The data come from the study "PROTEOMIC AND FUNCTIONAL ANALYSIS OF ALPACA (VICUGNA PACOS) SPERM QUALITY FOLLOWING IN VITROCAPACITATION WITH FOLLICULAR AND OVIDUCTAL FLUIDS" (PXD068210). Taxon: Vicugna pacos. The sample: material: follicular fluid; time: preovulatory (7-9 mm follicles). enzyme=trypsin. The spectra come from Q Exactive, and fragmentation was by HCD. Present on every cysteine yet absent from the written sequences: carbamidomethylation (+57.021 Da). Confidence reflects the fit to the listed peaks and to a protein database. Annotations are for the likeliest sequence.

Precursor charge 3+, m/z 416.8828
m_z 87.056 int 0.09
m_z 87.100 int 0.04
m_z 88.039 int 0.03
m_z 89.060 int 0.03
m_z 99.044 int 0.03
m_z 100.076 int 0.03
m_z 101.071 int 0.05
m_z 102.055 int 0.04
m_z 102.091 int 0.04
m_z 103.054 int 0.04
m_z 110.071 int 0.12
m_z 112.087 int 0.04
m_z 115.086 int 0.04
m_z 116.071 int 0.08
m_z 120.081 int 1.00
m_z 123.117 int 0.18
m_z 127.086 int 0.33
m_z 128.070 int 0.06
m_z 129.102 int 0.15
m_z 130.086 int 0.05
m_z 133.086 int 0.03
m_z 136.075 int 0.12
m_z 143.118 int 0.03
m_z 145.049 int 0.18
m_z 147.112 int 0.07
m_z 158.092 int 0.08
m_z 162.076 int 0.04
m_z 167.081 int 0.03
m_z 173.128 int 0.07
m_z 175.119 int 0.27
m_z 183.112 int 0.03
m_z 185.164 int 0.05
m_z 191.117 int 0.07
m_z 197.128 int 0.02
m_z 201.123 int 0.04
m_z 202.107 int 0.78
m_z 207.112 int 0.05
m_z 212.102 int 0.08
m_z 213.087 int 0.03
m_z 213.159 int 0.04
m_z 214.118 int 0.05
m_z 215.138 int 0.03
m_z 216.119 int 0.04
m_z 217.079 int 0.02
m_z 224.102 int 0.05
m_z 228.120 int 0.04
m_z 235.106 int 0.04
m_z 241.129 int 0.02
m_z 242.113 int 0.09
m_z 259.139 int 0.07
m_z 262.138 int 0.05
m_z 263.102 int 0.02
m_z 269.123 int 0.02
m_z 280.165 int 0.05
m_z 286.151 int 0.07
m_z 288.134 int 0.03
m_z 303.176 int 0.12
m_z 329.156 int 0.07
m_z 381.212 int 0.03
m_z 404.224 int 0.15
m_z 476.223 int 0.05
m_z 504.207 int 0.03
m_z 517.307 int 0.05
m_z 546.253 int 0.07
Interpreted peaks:
175.119	y1
303.176	y2
404.224	y3
517.307	y4
259.139	b2
158.092	y1-NH3
286.151	y2-NH3
241.129	b2-H2O
242.113	b2-NH3
504.207	b4-NH3
87.056	immonium N
88.039	immonium D
101.071	immonium Q
112.087	immonium R-NH3
120.081	immonium F
Matches:
1) SK(+43.01)FDPNLTQR (leaning)
2) (+43.01)-SKFDPNLTQR (doubtful)
Localization is not certain.
Taxon: Vicugna pacos
Precursor neutral mass: 1247.627 Da